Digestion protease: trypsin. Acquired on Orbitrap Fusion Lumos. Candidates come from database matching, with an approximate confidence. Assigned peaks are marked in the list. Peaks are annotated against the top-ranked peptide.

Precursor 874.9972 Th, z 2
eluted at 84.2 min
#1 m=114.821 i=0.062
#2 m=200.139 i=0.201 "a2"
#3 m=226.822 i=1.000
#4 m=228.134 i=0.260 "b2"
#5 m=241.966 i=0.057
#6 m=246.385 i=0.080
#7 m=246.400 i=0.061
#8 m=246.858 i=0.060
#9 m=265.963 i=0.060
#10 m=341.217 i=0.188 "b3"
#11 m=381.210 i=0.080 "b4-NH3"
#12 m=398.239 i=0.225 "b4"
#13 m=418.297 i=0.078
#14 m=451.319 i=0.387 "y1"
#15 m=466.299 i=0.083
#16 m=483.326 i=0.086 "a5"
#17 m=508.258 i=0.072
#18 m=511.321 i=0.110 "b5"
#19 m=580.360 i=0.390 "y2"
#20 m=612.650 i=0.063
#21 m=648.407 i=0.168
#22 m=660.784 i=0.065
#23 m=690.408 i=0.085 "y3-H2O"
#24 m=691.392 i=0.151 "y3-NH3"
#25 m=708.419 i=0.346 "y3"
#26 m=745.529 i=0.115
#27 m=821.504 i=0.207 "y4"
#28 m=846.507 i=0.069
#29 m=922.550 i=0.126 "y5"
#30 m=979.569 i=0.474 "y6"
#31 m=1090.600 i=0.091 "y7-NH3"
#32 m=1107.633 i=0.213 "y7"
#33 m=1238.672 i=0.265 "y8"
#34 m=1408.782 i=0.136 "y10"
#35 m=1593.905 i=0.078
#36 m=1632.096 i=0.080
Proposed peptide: NLLGLMQGTLQEK(tmtpro) (99%)
PTMs: a TMTpro tag on K13 | Cleavages seen: 11 of 12 | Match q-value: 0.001 | Order not shown by the fragments: N1-L2